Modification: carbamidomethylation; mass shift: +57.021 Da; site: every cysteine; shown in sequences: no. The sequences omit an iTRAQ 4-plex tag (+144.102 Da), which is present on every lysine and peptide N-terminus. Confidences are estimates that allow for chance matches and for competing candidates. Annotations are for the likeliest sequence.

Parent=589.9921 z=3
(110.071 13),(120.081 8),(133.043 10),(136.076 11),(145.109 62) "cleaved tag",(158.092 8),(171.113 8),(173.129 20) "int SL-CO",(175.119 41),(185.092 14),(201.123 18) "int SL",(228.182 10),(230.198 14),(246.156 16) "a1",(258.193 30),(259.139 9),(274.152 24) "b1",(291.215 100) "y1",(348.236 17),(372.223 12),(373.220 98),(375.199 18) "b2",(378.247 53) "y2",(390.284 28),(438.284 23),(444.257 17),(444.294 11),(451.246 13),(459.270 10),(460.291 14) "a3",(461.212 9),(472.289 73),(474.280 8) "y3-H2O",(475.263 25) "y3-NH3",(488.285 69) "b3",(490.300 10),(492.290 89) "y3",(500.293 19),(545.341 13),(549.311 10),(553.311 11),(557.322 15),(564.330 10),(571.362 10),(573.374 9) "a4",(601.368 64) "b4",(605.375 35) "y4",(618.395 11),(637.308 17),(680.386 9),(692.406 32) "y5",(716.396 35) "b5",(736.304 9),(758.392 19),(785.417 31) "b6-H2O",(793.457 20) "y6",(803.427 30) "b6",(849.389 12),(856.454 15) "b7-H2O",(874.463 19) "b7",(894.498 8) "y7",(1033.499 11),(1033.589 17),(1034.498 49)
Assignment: ETLLN(deam)SATTSLNSK
Certainty: 99%
Mods: deamidation on N5; Theoretical neutral mass: 1766.9505 Da; Precursor error: +2.2 ppm; Explained intensity: 52%; Bond coverage: 13 of 13; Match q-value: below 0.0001; Source protein: T-complex protein 1 subunit delta (Cct4, P80315); Position in protein: 161-174; Precursor neutral mass: 1766.954 Da

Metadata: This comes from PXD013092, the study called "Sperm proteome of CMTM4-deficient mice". Taxonomy: Mus musculus. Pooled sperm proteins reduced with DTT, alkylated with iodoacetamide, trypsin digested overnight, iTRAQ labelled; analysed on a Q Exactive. Sample details: material: sperm; itraq mix: Cmtm4 knockout and wild type. Digestion of the proteins employed trypsin. Source instrument: Q Exactive.